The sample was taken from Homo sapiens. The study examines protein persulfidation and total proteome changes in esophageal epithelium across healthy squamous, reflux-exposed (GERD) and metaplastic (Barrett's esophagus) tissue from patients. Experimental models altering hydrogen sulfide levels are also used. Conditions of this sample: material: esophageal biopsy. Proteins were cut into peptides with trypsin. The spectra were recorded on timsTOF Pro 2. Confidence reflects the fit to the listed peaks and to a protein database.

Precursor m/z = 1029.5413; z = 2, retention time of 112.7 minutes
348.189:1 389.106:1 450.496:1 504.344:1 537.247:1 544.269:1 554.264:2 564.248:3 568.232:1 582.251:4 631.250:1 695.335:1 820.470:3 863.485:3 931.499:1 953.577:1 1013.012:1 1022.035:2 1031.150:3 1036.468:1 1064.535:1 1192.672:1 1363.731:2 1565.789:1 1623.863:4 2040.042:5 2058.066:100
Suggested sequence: M(diox)AVTFIGNSTAIQELFKR [40%]
Measured neutral mass: 2057.068 Da
Ion assignments:
y6 820.47
y10 1192.67
y12 +GN 1363.73
y14 +FI 1623.86
b5 582.25
b6 +I 695.34
b5-H2O 564.25
b10-H2O 1036.47
a5 554.26
precursor 2058.07